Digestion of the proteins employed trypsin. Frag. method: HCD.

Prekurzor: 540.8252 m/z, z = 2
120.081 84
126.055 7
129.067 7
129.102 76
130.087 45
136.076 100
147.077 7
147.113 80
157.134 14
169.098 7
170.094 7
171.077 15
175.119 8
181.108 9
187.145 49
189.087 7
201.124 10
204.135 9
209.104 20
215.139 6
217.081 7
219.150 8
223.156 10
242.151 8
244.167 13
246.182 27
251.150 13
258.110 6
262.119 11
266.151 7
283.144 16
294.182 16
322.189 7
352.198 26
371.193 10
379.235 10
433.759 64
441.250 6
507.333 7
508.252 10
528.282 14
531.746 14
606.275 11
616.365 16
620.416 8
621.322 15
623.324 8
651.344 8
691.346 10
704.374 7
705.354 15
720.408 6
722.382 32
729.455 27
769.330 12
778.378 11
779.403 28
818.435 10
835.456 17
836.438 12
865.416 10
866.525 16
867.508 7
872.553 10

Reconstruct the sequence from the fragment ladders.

Precursor m/z 540.8252 at 2+ works out to 1079.636 Da neutral mass.

Stepping through the y ions from the C-terminus, beginning from water plus a proton (19.018):
y1 147.113: +128.095 = K
y2 246.182: +99.069 = V
y? 616.365: +370.183 = an unassigned stretch
y? 729.455: +113.090 = L/I
Gap between the last y ion and the whole peptide (MH+): 351.19 = an unassigned stretch

b series, N-terminal end first, starting from the mass of a proton (1.007):
b2 215.139: +214.132 = possibly L/I + T (order not shown)
b3 352.198: +137.059 = H
b? 651.344: +299.146 = possibly L/I + W (order not shown)
b? 722.382: +71.038 = A
b? 835.456: +113.074 = L/I
Whole peptide (MH+, less water) minus the last b ion: 227.18 = possibly K + V (order not shown)

Between the cleavages of b 651.344 and y 616.365, by the precursor mass: 186.06 = possibly A + D, or E + G (order not shown)

These singly charged ions give only part of the sequence: [214.132]HL[186.06]ALVK. Mass does not tell L from I, so L stands for either.

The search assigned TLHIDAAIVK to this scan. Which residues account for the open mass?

214.132: TL, 214.132 by calculation
186.06: DA, 186.064 by calculation
Peptide mass: 1079.634 Da (calculated).

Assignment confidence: 0.99
Ion assignments: 129.102 (y1-H2O), 130.087 (y1-NH3), 147.113 (y1), 187.145 (a2), 215.139 (b2), 246.182 (y2), 258.110 (int. DAA), 352.198 (b3), 371.193 (int. IDAA), 433.759 (y8++), 616.365 (y6), 651.344 (b6), 704.374 (b7-H2O), 722.382 (b7), 729.455 (y7), 835.456 (b8)